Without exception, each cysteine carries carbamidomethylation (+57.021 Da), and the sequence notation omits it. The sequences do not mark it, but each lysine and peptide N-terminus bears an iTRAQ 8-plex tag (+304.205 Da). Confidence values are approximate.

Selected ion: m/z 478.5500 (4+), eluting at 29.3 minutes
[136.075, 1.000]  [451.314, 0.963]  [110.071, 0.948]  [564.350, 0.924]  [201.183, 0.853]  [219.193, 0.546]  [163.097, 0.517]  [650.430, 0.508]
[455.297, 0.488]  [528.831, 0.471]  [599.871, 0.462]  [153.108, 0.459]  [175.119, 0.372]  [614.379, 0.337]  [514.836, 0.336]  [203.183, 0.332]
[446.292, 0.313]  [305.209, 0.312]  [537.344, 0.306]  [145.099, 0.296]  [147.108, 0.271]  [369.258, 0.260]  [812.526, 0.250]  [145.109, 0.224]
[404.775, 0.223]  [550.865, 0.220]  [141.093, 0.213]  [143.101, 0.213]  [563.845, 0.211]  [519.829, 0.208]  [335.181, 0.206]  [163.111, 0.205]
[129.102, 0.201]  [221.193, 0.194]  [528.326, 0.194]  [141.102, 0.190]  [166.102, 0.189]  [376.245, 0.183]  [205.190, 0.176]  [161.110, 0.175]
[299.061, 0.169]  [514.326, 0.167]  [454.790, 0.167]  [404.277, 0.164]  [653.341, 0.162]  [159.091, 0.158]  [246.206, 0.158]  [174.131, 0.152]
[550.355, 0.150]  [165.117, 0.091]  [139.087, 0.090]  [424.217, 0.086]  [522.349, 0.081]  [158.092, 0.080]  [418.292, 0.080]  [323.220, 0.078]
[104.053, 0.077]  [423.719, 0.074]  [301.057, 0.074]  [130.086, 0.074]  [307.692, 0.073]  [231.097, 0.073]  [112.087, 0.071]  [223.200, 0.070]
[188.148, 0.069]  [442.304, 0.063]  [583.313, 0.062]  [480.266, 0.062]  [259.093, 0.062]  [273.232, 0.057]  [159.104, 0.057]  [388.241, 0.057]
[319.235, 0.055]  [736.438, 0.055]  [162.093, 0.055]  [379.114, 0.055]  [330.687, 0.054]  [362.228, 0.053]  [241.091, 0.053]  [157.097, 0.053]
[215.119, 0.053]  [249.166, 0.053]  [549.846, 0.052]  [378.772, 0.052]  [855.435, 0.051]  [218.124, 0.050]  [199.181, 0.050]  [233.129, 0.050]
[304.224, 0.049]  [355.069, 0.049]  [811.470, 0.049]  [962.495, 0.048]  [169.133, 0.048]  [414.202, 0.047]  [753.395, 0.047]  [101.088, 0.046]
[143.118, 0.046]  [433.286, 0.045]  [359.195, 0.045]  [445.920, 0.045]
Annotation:
y1	451.314
y2	614.379
y2^2	307.692
b1^2	369.258
b2^2	404.775
b3^2	455.297
b4^2	528.831
b5^2	564.350
b6^2	599.871
b3-H2O^2	446.292
b4-H2O^2	519.829
imm. Y	136.075
cleaved tag	305.209
Possible peptides:
1) KATFAAVYK (confidence 99%)
Mass error: -2.5 ppm | Intensity explained: 31% | Cleavages seen: 8 of 8 | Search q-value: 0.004 | Source protein: 40S ribosomal protein S7 (PCOR1329_LOCUS21439, A0ABN9RNP8) | Location: 193-201 | Order taken from the database: none

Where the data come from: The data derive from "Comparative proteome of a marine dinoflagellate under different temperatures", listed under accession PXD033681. organism=Prorocentrum donghaiense. Sample conditions: material: cells; medium: K medium in filtered seawater (30 psu); itraq mix: 19, 22, 25 and 28 °C, two biological replicates each. The proteins had been digested by trypsin. Peptides were fragmented with HCD and the spectra were recorded on Q Exactive.